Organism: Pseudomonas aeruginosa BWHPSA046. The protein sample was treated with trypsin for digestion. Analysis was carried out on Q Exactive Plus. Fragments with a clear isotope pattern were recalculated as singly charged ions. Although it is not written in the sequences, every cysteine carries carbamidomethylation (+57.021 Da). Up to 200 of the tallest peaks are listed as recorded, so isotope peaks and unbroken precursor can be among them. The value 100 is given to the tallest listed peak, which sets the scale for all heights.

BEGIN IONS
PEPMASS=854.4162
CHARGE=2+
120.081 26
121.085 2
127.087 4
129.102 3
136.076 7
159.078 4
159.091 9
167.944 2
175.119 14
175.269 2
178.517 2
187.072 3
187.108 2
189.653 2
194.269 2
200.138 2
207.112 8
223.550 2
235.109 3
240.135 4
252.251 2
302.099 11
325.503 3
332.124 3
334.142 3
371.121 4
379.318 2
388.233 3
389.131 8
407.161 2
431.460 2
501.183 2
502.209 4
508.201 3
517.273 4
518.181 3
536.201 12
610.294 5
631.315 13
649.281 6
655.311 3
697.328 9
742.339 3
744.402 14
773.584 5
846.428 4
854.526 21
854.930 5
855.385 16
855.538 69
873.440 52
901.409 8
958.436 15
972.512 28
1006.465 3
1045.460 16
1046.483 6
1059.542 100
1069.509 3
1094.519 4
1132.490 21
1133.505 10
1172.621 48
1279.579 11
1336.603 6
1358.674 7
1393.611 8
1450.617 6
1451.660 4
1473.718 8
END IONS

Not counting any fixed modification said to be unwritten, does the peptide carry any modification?
No, there is none to report.

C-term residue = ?
Arginine, written R.

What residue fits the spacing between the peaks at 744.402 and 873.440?
Here the gap is 129.038, a match for glutamate (E) with its residue mass of 129.043.

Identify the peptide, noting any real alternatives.
1. FSDGEISVEINENVR [high, 99%]

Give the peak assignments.
175.119 [y1], 388.233 [y3], 517.273 [y4], 631.315 [y5], 744.402 [y6], 873.440 [y7], 972.512 [y8], 1059.542 [y9], 1172.621 [y10], 1358.674 [y12], 1473.718 [y13], 235.109 [b2], 407.161 [b4], 536.201 [b5], 649.281 [b6], 332.124 [b3-H2O], 518.181 [b5-H2O], 207.112 [a2], 508.201 [a5], 159.078 [int(GE-CO)], 187.072 [int(GE)], 187.108 [int(SV)], 302.099 [int(DGE)], 389.131 [int(SDGE)], 120.081 [F immonium], 121.085 [F immonium isotope]

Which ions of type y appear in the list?
y1, y3, y4, y5, y6, y7, y8, y9, y10, y12 and y13.

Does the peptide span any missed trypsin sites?
There are none.

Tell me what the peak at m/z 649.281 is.
m/z 649.281 = b6; the first 6 residues (FSDGEI), charge 1+.